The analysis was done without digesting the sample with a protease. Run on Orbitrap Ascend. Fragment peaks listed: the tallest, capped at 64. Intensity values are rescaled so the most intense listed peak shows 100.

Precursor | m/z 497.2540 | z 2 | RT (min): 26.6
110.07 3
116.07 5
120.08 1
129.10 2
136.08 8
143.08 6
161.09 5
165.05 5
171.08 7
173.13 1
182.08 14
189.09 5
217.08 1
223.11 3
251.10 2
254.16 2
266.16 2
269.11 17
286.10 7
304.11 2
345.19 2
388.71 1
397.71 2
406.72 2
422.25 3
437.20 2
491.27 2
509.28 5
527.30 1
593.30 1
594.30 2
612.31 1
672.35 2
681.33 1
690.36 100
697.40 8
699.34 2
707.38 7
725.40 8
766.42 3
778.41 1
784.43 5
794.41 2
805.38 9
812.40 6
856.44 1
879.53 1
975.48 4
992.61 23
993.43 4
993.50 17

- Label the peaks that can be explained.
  {"y2": 269.11, "precursor": 993.50, "y1": 182.08, "imm(Y)": 136.08, "a7": 697.40, "b7": 725.40, "b7-H2O": 707.38, "imm(H)": 110.07, "b8++": 406.72, "b6-H2O": 594.30, "b8-H2O": 794.41, "b2": 266.16, "b8-H2O++": 397.71, "y2-H2O": 251.10, "b6": 612.31, "y8": 856.44}

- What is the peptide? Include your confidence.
  HKTASSLSY, almost certain
Probably mixed in: STDPRPASY (2+), giving b2 189.09, b3 304.11, y4 437.20, y5 593.30, y6 690.36, y7 805.38